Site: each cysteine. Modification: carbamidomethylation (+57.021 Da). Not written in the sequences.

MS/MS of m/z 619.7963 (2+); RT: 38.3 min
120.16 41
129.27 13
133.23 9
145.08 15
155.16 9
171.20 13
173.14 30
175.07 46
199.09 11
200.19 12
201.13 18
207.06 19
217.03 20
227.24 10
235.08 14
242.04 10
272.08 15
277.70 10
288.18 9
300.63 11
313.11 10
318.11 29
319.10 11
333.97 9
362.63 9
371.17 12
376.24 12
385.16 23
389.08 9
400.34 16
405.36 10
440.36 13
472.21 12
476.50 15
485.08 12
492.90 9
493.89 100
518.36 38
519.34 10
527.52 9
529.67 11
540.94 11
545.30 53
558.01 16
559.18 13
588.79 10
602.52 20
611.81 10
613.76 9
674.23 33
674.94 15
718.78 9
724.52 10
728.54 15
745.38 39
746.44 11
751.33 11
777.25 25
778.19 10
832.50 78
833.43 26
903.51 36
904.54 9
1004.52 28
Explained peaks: 175.07 y1 +R; 288.18 y2 +L; 385.16 y3 +P; 545.30 y4 +C; 674.23 y5 +E; 745.38 y6 +A; 832.50 y7 +S; 903.51 y8 +A; 1004.52 y9 +T; 235.08 b2 +FS; 217.03 b2-18; 318.11 b3-18; 389.08 b4-18; 207.06 a2; 493.89 y9-18^2+ or b5; 746.44 y6 isotope; 833.43 y7 isotope; 904.54 y8 isotope
Suggested sequence: FSTASAECPLR (confident)
Modified residues: only the fixed ones
Calculated mass: 1237.5761 Da
Bonds covered: 9 of 10

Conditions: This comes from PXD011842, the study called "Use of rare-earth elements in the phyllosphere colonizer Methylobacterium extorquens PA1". The origin of the sample is Methylorubrum extorquens PA1. Experimental condition: strain: PA1; material: bacterial cells. The protease here was trypsin. The measurements used Orbitrap Fusion as the mass spectrometer and HCD for fragmentation. Fragment masses are of low resolution, good to about 0.5 m/z.